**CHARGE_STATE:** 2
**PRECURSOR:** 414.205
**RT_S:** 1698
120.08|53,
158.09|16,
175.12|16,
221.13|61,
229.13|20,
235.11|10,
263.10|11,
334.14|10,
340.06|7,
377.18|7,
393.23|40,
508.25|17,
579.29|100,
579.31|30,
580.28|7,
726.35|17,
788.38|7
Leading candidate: TFADFAR
Match probability: 99%
Molecular formula: C38H54N10O11
Share of listed intensity explained: 83%
Neutral mass: 826.395 Da
Order not shown by the fragments: F5-R7
Fragment assignments:
m/z 579.29: y5
m/z 221.13: a2
m/z 120.08: immonium F
m/z 393.23: y3
m/z 229.13: y2-NH3
m/z 508.25: y4
m/z 726.35: y6
m/z 158.09: y1-NH3
m/z 263.10: int DF
m/z 235.11: int DF-CO
m/z 334.14: int FAD

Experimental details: Protein cleavage by trypsin. The experiment used TripleTOF 5600 as its mass spectrometer.